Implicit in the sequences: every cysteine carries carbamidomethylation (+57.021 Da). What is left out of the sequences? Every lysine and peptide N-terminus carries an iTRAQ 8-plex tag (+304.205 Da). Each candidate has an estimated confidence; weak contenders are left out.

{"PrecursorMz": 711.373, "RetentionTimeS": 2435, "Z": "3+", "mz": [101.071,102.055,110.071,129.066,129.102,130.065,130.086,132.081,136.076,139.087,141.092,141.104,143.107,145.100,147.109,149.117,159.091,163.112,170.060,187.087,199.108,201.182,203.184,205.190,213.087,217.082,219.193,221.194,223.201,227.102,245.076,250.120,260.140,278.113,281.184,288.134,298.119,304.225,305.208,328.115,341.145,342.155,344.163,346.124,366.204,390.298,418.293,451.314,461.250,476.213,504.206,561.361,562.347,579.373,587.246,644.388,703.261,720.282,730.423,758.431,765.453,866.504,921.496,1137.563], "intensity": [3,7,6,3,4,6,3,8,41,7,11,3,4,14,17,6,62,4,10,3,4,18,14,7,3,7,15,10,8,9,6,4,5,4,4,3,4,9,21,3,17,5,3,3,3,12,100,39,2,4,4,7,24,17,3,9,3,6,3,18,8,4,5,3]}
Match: LPENYTDETWQK [99%]
Formula: C82[13C]14H146N22[15N]2O30; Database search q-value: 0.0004; Protein: Cullin-4B (CUL4B, A0A452FK65); Protein's organism: Capra hircus; Stretches of unproven order: P2-E3, T6-D7
Fragment assignments:
- 418.293: b1
- 159.091: immonium W
- 136.076: immonium Y
- 451.314: y1
- 562.347: y2-NH3
- 305.208: intact tag
- 758.431: b4
- 579.373: y2
- 341.145: int PEN
- 390.298: a1
- 227.102: int PE
- 644.388: b3
- 765.453: y3
- 217.082: int TD
- 561.361: y2-H2O
- 102.055: immonium E
- 720.282: int PENYTD
- 245.076: int DE
- 260.140: int TW-CO
- 921.496: b5
- 199.108: int PE-CO
- 504.206: int PENY
- 866.504: y4
- 278.113: int NY
- 328.115: int TDE-H2O
- 346.124: int TDE
- 101.071: immonium Q
- 288.134: int TW
- 1137.563: b7

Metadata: The sample was prepared from Capra hircus. Sample conditions: strain: Anhui white goat; material: ovary; itraq mix: prepubertal and pubertal ovaries. Proteolytic enzyme: trypsin. These spectra were measured on Q Exactive HF.